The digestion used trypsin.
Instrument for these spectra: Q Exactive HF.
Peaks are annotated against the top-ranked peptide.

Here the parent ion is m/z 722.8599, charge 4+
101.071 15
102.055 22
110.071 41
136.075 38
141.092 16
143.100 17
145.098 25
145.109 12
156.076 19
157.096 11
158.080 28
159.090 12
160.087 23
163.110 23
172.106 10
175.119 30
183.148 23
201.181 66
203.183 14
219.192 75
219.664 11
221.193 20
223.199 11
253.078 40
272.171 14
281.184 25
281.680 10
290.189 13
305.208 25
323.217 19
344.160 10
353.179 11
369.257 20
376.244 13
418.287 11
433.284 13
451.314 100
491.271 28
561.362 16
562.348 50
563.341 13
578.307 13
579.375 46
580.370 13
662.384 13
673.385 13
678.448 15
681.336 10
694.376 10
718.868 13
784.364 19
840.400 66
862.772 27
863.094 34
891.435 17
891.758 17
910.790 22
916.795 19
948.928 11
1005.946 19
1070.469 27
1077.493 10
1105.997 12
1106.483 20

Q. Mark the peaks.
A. 451.314: y(1); 579.375: y(2); 290.189: y(2)++; 678.448: y(3); 376.244: b(1); 491.271: b(2); 578.307: b(3); 840.400: b(5); 891.435: b(14)++; 948.928: b(15)++; 1005.946: b(17)++; 1070.469: b(18)++; 1105.997: b(19)++; 561.362: y(2)-H2O; 562.348: y(2)-NH3; 281.680: y(2)-NH3++; 101.071: imm(Q); 102.055: imm(E); 110.071: imm(H); 136.075: imm(Y)

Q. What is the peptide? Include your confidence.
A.
* [iTRAQ8plex]-ADSFDPAADLSHYSDGGEAVQK[iTRAQ8plex]: highly likely
* [iTRAQ8plex]-ADSFDPEADLSHYSDGGAAVQK[iTRAQ8plex]: less likely

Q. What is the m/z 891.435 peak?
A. m/z: 891.435 | Ion: b(14)++ | Description: the first 14 residues (ADSFDPAADLSHYS), charge 2+